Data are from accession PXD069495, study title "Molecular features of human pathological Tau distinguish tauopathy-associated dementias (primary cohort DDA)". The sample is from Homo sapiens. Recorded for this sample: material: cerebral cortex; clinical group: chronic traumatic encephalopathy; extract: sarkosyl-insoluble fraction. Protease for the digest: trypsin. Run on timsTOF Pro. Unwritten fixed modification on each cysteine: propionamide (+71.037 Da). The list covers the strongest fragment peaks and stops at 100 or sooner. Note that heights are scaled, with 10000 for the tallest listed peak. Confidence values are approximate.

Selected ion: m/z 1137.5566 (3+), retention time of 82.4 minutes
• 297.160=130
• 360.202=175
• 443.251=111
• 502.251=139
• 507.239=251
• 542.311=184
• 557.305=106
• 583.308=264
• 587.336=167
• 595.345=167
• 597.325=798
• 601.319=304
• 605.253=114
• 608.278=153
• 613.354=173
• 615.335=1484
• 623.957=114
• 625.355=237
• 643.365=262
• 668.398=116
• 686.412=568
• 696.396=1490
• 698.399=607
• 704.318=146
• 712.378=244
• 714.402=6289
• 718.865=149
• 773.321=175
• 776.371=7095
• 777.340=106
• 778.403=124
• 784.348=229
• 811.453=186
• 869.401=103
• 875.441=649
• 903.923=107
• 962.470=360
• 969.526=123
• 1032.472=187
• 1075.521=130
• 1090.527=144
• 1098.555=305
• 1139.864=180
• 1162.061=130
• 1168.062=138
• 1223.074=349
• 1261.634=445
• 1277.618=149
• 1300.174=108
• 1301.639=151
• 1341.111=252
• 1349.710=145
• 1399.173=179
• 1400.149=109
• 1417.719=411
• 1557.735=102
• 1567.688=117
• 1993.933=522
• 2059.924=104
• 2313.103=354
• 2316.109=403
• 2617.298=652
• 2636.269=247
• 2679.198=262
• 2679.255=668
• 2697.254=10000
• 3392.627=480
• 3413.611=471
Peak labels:
360.202	y3
507.239	y4
608.278	y5
776.371	y7
875.441	y8
962.470	y9
1090.527	y10
1993.933	y19
1075.521	y21 2+
2313.103	y22
2697.254	y26
502.251	b5
615.335	b6
714.402	b7
811.453	b8
969.526	b10
1098.555	b11
1261.634	b12
1417.719	b14
2679.255	y26-H2O
597.325	b6-H2O
696.396	b7-H2O
2617.298	b26-H2O
587.336	a6
686.412	a7
443.251	int. LTDL
605.253	int. PGTEYG
Peptide: ATLTDLVPGTEYGVGISAVM[Oxidation]NSQQSVPATM[Oxidation]NAR (strong)
Monoisotopic mass: 3409.6494 Da
Mass error: -0.4 ppm
Intensity explained: 80%
Bond coverage: 15 of 32
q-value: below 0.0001
Source protein: Tenascin-R (TNR, Q92752)
Position in protein: 651-683
Taxon: Homo sapiens
Order not fixed by the main ion series: A1-D5, G9-T10, G13-V14, G15-Q23, P27-A28, N31-R33